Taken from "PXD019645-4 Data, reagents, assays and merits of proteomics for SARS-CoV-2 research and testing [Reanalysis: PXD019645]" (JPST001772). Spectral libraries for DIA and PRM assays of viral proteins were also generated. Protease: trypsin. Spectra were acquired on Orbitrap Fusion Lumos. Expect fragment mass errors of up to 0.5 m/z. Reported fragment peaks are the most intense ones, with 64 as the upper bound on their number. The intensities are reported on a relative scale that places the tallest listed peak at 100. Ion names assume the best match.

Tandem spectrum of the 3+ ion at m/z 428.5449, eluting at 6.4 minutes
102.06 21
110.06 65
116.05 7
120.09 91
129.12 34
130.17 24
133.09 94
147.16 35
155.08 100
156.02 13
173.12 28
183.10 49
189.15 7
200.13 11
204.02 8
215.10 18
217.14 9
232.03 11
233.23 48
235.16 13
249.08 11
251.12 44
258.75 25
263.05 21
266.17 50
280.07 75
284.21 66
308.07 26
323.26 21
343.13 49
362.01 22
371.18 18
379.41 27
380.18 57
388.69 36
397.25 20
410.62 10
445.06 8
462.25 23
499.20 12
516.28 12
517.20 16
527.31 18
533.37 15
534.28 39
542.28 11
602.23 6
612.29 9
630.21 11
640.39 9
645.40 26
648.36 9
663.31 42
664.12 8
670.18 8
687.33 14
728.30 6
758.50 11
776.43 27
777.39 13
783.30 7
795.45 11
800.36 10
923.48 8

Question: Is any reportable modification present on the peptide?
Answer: Yes, it carries carbamidomethylation on C3.

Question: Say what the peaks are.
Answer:
| m/z | ion |
|---|---|
| 147.16 | y1 +K |
| 284.21 | y2 +H |
| 397.25 | y3 +L |
| 534.28 | y4 +H |
| 663.31 | y5 +E |
| 776.43 | y6 +L |
| 388.69 | y6(2+) |
| 923.48 | y7 +F |
| 462.25 | y7(2+) |
| 542.28 | y8(2+) +C(cam) |
| 362.01 | y8(3+) |
| 129.12 | y1-H2O |
| 266.17 | y2-H2O |
| 516.28 | y4-H2O |
| 533.37 | y8-H2O(2+) |
| 183.10 | b2-H2O |
| 343.13 | b3-H2O |
| 102.06 | a1 |
| 173.12 | a2 |
| 110.06 | immonium H |
| 120.09 | immonium F |
| 664.12 | y5 13C |
| 777.39 | y6 13C |

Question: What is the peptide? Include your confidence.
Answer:
1. EAC(cam)FLEHLHK | 0.99

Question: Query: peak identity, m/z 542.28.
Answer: Identity of m/z 542.28: y8(2+) - the last 8 residues (CFLEHLHK), charge 2+.

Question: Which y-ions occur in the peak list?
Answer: y1, y2, y3, y4, y5, y6, y7 and y8.

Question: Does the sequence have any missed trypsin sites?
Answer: No.